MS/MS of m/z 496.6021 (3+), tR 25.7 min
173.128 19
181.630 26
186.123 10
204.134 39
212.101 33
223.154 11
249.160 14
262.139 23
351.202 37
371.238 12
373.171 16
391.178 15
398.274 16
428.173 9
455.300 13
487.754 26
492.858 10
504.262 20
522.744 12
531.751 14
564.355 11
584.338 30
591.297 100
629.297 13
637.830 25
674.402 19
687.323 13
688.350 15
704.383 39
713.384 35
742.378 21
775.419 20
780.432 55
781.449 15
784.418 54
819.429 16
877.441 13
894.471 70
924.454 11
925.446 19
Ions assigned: 262.139 y2 | 391.178 y3 | 504.262 y4 | 591.297 y5 | 704.383 y6 | 775.419 y7 | 398.274 b4 | 455.300 b5 | 584.338 b6 | 713.384 b7 | 784.418 b8 | 373.171 y3-H2O
Peptide call: KAVVGEEALSIEDK (prob. 99%)
Mass error: -2.3 ppm | Matched intensity: 39% | Bond coverage: 9 of 13 | Observed mass: 1486.784 Da | Peptide ends: one end was not made by the enzyme

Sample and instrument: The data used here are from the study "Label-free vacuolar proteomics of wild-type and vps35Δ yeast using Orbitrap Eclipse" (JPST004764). Derived from Saccharomyces cerevisiae. Recorded for this sample: strain: BY4741; material: isolated vacuoles; genotype: vps35 deletion; time: stationary phase. Enzyme: trypsin. Run on Orbitrap Eclipse, fragmented with HCD.